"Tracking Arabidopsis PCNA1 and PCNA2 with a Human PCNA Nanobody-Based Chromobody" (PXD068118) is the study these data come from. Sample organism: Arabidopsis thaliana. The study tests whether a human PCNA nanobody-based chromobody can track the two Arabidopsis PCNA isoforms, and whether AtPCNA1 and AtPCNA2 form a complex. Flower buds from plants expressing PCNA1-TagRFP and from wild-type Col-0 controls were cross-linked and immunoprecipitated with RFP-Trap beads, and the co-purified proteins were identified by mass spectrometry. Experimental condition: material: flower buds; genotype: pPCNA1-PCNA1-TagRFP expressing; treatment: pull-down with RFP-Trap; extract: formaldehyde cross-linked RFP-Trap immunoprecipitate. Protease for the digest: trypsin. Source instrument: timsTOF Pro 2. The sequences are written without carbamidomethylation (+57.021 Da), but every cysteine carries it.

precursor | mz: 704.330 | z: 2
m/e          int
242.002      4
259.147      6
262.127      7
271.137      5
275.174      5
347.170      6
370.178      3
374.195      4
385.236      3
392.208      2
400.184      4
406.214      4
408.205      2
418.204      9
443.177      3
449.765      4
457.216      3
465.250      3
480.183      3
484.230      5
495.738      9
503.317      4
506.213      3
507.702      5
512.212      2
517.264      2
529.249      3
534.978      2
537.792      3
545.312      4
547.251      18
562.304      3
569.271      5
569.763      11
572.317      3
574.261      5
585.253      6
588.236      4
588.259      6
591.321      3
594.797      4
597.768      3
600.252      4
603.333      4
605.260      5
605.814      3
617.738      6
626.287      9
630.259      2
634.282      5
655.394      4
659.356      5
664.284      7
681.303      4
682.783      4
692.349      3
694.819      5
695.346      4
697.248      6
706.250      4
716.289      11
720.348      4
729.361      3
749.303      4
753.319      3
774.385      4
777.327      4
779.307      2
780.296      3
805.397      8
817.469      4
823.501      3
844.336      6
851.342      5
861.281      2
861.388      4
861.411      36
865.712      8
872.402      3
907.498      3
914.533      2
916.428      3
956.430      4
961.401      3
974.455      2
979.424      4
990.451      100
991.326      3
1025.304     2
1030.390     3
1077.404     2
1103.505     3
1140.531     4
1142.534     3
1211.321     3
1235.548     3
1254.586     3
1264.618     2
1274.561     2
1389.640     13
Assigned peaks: {"418.204": "b4", "457.216": "internal GREN", "495.738": "b9 2+", "547.251": "b5", "861.411": "b8", "990.451": "b9"}
Likeliest peptide: SSSRETGRENER
Estimated confidence: medium
Precursor neutral mass: 1406.645 Da